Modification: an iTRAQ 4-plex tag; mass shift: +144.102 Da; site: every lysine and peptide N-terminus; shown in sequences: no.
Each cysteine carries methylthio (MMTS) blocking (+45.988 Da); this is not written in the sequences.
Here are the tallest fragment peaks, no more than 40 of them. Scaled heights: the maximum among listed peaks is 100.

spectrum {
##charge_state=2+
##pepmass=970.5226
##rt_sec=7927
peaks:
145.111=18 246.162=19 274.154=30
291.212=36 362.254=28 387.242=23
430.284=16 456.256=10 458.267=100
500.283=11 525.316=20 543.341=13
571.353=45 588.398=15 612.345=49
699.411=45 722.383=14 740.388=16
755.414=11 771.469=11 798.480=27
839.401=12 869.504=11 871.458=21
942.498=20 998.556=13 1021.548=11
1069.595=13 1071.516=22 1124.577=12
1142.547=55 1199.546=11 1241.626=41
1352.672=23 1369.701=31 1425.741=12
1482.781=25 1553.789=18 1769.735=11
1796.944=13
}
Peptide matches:
* ELAIQVAEAMQSYAK, 99%
Backbone bonds with an ion: 14 of 14
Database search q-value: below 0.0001
Source protein: ATP-dependent RNA helicase DeaD (deaD, A0A2W1K6B6)
Species: Acidithiobacillus ferrooxidans
Observed mass: 1939.031 Da
Order taken from the database: none
Peak assignments: y1 (291.21); y2 (362.25); y3 (525.32); y4 (612.35); y5 (740.39); y6 (871.46); y7 (942.50); y8 (1071.52); y9 (1142.55); y10 (1241.63); y11 (1369.70); y12 (1482.78); y13 (1553.79); b1 (274.15); b2 (387.24); b3 (458.27); b4 (571.35); b5 (699.41); b6 (798.48); b7 (869.50); b8 (998.56); b9 (1069.60); y5-H2O (722.38); y11-NH3 (1352.67); a1 (246.16); a3 (430.28)

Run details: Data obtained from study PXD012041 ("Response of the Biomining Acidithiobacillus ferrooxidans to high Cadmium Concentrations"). The sample analysed here came from Acidithiobacillus ferrooxidans ATCC 53993. Recorded for this sample: strain: ATCC 53993; material: cells; itraq mix: control (114), adapted to 100 mM CdSO4 (115), 60 min shock in 75 mM CdSO4 (116). Proteolysis: trypsin. The experiment used TripleTOF 5600 as its mass spectrometer.